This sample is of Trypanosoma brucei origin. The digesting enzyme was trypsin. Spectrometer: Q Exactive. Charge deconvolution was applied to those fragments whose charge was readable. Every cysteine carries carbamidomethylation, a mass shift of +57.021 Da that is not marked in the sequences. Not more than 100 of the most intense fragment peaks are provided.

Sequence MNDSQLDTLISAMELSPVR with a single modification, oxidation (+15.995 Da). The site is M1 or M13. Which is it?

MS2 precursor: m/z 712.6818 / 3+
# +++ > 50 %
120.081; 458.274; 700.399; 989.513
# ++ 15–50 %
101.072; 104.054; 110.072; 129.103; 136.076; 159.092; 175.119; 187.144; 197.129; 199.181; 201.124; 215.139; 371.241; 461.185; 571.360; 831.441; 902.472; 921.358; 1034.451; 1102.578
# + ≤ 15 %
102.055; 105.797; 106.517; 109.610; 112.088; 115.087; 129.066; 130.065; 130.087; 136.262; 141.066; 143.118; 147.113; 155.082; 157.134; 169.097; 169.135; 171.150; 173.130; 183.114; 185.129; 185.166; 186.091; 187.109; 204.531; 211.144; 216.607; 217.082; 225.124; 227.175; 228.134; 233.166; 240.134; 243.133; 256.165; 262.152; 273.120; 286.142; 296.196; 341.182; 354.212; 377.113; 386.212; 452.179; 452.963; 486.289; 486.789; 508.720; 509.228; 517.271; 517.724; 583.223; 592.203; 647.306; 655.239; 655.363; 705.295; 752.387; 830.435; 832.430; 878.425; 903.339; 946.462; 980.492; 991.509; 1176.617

The site is M1, that is, M(+15.99)NDSQLDTLISAMELSPVR. Agreement with y7 at 831.441, y9 at 989.513 and y10 at 1102.578 is found for M1 but not for M13.

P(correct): 99%
Interpreted peaks: y1 175.119, y3 371.241, y4 458.274, y5 571.360, y6 700.399, y7 831.441, y8 902.472, y9 989.513, y10 1102.578, b3 377.113, b5 592.203, b6 705.295, b8 921.358, b9 1034.451, y3-NH3 354.212, PV-CO internal 169.135, IS-CO internal 173.130, IS-H2O internal 183.114, TL-CO internal 187.144, PV internal 197.129, LI-CO internal 199.181, IS internal 201.124, TL internal 215.139, DT internal 217.082, EL-H2O internal 225.124, LI internal 227.175, EL internal 243.133, immonium Q 101.072, immonium E 102.055, immonium M 104.054, immonium R-NH3 112.088